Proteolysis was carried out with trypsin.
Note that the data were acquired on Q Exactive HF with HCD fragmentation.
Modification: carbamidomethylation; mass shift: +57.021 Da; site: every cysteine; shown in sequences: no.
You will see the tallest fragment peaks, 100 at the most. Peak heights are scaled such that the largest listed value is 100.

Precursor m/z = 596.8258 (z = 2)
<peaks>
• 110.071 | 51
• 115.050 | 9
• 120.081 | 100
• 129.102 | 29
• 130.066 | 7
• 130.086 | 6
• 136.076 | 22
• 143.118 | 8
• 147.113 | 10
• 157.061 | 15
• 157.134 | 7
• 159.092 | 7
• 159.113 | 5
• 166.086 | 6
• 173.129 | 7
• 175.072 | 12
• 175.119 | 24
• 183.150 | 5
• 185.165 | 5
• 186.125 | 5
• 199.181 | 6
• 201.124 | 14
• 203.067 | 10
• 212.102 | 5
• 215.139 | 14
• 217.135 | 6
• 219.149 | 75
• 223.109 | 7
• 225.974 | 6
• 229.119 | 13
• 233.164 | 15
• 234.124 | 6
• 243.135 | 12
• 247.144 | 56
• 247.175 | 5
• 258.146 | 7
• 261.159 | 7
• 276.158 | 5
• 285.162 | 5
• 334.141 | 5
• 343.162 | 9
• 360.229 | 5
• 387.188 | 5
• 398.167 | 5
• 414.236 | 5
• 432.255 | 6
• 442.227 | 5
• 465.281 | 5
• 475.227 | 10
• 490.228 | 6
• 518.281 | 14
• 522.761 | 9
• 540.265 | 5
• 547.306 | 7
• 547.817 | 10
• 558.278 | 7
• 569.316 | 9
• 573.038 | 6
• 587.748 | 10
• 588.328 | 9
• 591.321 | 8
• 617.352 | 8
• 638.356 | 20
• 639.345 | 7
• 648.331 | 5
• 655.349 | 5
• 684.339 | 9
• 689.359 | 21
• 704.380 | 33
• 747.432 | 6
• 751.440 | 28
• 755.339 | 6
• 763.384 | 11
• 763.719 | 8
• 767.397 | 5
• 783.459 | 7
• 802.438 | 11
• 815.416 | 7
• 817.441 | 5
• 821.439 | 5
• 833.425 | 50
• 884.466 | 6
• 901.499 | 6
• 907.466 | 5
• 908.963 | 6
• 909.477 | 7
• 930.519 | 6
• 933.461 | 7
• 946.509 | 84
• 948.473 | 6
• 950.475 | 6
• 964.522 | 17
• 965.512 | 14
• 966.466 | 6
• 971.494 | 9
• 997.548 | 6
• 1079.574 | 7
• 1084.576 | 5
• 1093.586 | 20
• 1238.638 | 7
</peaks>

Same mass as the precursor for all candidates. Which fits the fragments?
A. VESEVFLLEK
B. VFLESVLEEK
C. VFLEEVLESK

Option: B; peptide: VFLESVLEEK. Matched b and y ions by option: 5 for A, 10 for B and 7 for C.

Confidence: 99%
Assignments:
| m/z | ion |
|---|---|
| 120.081 | Imm-F |
| 129.102 | y1-H2O |
| 130.086 | y1-NH3 |
| 147.113 | y1 |
| 219.149 | a2 |
| 247.144 | b2 |
| 258.146 | y2-H2O |
| 276.158 | y2 |
| 360.229 | b3 |
| 387.188 | y3-H2O |
| 518.281 | y4 |
| 617.352 | y5 |
| 704.380 | y6 |
| 815.416 | y7-H2O |
| 833.425 | y7 |
| 946.509 | y8 |
| 1093.586 | y9 |